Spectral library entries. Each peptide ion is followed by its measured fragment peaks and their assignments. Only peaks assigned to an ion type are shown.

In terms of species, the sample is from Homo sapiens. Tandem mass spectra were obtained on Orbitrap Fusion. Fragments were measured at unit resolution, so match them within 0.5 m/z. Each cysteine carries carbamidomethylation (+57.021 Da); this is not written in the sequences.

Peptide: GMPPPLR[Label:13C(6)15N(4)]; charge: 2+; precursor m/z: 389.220
86.1; 74 [immonium L/I] | 161.1; 24 [a2] | 167.1; 11 [y1-H2O] |
185.1; 34 [y1] | 246.7; 63 [y4++] | 295.2; 19 [y5++] |
298.2; 29 [y2] | 377.2; 14 [y3-H2O] | 395.3; 53 [y3] |
492.3; 100 [y4] | 493.3; 16 [y4 isotope] | 571.3; 7 [y5-H2O] |
589.4; 60 [y5] | 590.4; 13 [y5 isotope]
ID confidence: high, 99%

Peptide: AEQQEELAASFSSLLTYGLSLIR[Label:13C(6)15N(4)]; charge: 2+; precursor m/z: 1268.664
185.1; 50 [y1] | 201.1; 56 [b2] | 498.2; 40 [y4] |
668.4; 47 [y6] | 831.5; 39 [y7] | 932.5; 48 [y8] |
1045.5; 40 [y9] | 1046.6; 32 [y9 isotope] | 1332.7; 67 [y12] |
1333.7; 42 [y12 isotope] | 1479.8; 53 [y13] | 1480.8; 41 [y13 isotope] |
1566.8; 87 [y14] | 1567.8; 100 [y14 isotope] | 1637.8; 65 [y15] |
1708.8; 61 [y16]
ID confidence: high, 99%

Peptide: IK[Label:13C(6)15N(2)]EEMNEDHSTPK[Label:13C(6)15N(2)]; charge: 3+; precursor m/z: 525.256
137.1; 100 [y1-H2O] | 155.0; 9 [y1] | 234.1; 8 [y2-H2O] |
250.2; 4 [b2] | 252.1; 27 [y2] | 423.1; 4 [y4-NH3] |
440.2; 6 [y4] | 487.8; 13 [y12+++] | 533.7; 5 [y9++] |
577.4; 10 [y5] | 578.5; 5 [y5 isotope] | 589.3; 6 [y10-H2O++] |
662.8; 5 [y11++] | 692.4; 6 [y6] | 731.0; 8 [y12++] |
821.4; 5 [y7] | 935.3; 10 [y8] | 936.3; 5 [y8 isotope] |
1066.4; 6 [y9] | 1067.4; 5 [y9 isotope]
ID confidence: high, 99%

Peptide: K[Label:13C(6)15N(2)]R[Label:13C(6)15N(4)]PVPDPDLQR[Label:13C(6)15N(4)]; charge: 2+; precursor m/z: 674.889
185.1; 21 [y1] | 285.2; 20 [b2-H2O] | 303.2; 20 [b2] |
426.3; 44 [y3] | 499.3; 6 [b4] | 607.0; 8 [y10++] |
620.4; 6 [y5-H2O] | 638.3; 100 [y5] | 639.3; 34 [y5 isotope] |
693.3; 6 [b6-H2O] | 711.3; 74 [b6] | 712.4; 21 [b6 isotope] |
735.3; 6 [y6-H2O] | 850.3; 6 [y7] | 923.5; 18 [b8] |
924.5; 8 [b8 isotope] | 1046.4; 32 [y9] | 1047.5; 15 [y9 isotope]
ID confidence: high, 99%

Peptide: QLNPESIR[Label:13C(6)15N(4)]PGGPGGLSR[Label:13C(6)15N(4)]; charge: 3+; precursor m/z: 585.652
185.1; 8 [y1] | 214.2; 16 [a2] | 224.2; 12 [b2-H2O] |
242.2; 10 [b2] | 338.2; 10 [b3-H2O] | 467.4; 17 [y14+++] |
487.5; 9 [y10++] | 543.9; 7 [y11++] | 579.8; 21 [prec-H2O+++] |
651.9; 23 [y13++] | 691.5; 9 [y14-H2O++] | 700.5; 100 [y14++] |
757.6; 61 [y15++] | 807.5; 16 [y9] | 808.5; 7 [y9 isotope] |
814.2; 8 [y16++]
ID confidence: high, 99%